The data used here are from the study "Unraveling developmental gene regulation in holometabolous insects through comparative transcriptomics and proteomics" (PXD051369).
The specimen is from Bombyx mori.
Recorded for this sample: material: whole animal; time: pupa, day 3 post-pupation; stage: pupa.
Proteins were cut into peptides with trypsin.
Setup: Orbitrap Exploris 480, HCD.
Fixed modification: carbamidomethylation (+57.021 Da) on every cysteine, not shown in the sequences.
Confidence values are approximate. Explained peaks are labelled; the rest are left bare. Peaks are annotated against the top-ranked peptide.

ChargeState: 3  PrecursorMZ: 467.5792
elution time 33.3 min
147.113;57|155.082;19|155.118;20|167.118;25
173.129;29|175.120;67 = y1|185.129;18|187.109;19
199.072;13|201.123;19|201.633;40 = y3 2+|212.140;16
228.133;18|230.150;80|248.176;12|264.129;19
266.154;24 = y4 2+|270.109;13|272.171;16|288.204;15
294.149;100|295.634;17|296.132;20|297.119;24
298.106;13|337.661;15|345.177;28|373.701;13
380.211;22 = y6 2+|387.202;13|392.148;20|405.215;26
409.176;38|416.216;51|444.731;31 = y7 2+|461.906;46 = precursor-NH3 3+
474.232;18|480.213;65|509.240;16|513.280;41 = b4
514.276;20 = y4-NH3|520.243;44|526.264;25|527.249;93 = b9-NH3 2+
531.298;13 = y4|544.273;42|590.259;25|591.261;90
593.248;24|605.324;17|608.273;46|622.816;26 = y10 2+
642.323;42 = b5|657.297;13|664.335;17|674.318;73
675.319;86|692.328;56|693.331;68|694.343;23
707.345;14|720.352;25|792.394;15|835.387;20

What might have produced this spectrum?
  RLQDEVEEARR, very high

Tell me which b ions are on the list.
b4 and b5.